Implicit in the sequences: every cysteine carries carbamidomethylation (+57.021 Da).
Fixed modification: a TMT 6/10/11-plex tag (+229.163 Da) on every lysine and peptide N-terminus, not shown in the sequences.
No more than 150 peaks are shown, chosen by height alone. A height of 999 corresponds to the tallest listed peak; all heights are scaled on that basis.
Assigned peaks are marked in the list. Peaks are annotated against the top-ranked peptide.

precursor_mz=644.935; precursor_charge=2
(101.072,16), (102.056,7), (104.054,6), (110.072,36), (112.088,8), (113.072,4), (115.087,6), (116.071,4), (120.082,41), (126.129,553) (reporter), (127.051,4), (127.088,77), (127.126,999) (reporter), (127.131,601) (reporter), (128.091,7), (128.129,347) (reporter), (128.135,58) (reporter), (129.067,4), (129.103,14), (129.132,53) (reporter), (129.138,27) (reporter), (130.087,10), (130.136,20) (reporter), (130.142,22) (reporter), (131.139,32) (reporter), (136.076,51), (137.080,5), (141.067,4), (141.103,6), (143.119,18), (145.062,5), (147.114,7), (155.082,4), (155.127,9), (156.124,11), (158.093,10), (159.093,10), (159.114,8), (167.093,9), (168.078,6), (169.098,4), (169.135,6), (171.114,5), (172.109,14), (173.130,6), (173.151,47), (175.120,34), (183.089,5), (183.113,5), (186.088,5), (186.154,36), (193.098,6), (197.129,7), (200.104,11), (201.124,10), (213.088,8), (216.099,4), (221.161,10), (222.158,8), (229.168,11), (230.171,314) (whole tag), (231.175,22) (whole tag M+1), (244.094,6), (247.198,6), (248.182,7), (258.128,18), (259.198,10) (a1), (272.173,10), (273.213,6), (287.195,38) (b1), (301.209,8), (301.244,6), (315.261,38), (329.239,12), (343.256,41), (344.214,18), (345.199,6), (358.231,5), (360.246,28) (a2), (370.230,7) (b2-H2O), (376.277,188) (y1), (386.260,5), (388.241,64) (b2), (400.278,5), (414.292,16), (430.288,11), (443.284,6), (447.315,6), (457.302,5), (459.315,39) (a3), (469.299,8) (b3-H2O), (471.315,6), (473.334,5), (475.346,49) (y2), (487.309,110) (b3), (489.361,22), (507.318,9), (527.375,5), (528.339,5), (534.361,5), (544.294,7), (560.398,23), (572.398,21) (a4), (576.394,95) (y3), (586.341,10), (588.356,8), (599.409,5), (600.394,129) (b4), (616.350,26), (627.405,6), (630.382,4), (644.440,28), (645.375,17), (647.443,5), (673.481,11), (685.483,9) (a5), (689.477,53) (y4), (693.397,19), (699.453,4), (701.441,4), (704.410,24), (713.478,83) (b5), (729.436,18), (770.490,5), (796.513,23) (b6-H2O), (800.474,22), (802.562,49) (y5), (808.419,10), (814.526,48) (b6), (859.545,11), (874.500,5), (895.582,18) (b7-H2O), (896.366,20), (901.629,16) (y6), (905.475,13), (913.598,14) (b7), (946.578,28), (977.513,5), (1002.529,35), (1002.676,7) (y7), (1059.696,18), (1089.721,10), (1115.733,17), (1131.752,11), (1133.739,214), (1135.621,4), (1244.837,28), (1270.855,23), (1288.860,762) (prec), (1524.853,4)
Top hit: GTVLITVK
Confidence: 99%
Other possibilities: -
PTMs: only the fixed ones; Bonds covered: 7 of 7; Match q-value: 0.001; Protein match: Carbamoyl phosphate synthase large chain (carB2, Q0K8Y0); Location: 951-958; Precursor neutral mass: 1287.855 Da; Stretches of unproven order: none

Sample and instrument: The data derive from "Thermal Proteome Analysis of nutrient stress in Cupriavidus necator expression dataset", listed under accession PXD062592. The sample originates from Cupriavidus necator H16. Conditions of this sample: strain: H16; material: cells. Enzymatic digestion was performed using trypsin. Instrument: Q Exactive. These are deconvoluted peaks, so an ion of higher charge, the precursor included, can appear at its 1+ m/z.